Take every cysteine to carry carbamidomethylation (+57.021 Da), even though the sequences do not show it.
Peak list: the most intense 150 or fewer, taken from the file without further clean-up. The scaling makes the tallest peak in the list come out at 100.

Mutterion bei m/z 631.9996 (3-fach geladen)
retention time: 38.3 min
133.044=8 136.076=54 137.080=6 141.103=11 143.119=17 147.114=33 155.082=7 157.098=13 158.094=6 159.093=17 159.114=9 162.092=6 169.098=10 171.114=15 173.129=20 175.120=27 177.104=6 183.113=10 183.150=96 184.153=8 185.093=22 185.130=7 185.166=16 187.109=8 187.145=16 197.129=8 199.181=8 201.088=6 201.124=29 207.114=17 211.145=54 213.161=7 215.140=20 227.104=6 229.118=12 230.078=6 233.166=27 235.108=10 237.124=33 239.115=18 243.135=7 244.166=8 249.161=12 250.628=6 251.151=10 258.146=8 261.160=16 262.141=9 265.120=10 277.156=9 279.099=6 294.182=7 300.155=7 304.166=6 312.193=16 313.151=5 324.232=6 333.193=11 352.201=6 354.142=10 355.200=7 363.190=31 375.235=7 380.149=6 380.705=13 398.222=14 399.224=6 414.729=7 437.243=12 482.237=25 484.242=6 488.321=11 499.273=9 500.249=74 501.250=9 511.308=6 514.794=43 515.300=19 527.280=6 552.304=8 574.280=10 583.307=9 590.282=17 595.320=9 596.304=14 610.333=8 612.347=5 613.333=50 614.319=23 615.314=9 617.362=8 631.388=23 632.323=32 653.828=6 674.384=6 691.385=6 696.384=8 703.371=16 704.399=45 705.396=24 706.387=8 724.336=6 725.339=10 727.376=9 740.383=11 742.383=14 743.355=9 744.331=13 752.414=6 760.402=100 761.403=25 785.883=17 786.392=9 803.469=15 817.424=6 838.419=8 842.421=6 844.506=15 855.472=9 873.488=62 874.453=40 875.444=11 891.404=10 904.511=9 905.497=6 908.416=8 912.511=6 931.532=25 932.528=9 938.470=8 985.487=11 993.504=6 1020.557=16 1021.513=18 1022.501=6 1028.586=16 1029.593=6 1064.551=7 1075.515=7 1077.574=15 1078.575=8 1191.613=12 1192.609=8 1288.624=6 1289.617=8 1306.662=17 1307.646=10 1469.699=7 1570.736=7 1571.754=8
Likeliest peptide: IPITYDNGFLFIHTDK
Confidence: secure, 99%
Modifications: none | Chemical formula: C90H132N20O25 | Explained intensity: 54% | Cleavages seen: 14 of 15 | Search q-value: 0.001 | Precursor neutral mass: 1892.977 Da | Stretches of unproven order: I1-P2
Ion assignments:
y_1+	147.114
y_2+	262.141
y_3+	363.190
y_4+	500.249
y_4++	250.628
y_5+	613.333
y_6+	760.402
y_6++	380.705
y_7+	873.488
y_7++	437.243
y_8+	1020.557
y_9+	1077.574
y_10+	1191.613
y_11+	1306.662
y_11++	653.828
y_12+	1469.699
y_13++	785.883
y_14++	842.421
b_2+	211.145
b_3+	324.232
b_6+	703.371
b_9+	1021.513
b_15++	874.453
y_4-H2O+	482.237
y_5-H2O+	595.320
y_6-H2O+	742.383
y_7-H2O+	855.472
y_11-H2O+	1288.624
y_11-NH3+	1289.617
a_2+	183.150
a_9+	993.504
int IT-CO	187.145
int IT-H2O	197.129
int IT	215.140
int DN	230.078
int FL-CO	233.166
int TY-CO	237.124
int HT	239.115
int IH	251.151
int FL	261.160
int TY	265.120
int YD	279.099
int PIT-H2O	294.182
int PIT	312.193
int IHT	352.201
int HTD	354.142
int TYD	380.149
int FIH	398.222
int FIHT	499.273
int LFIH	511.308
int PITYD	590.282
Imm-Y	136.076
Imm-Y M+1	137.080
a_2+ M+1	184.153
int FIH M+1	399.224
y_4+ M+1	501.250
y_6+ M+1	761.403
y_13++ M+1	786.392
y_9+ M+1	1078.575
y_10+ M+1	1192.609

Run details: The specimen is from Equus caballus. Sample conditions: material: airway mucus from bronchoalveolar lavage fluid; extract: Alcian Blue precipitated mucus pellet, FASP tryptic digest. The proteins were cleaved with trypsin. The spectra come from Q Exactive HF, and fragmentation was by HCD.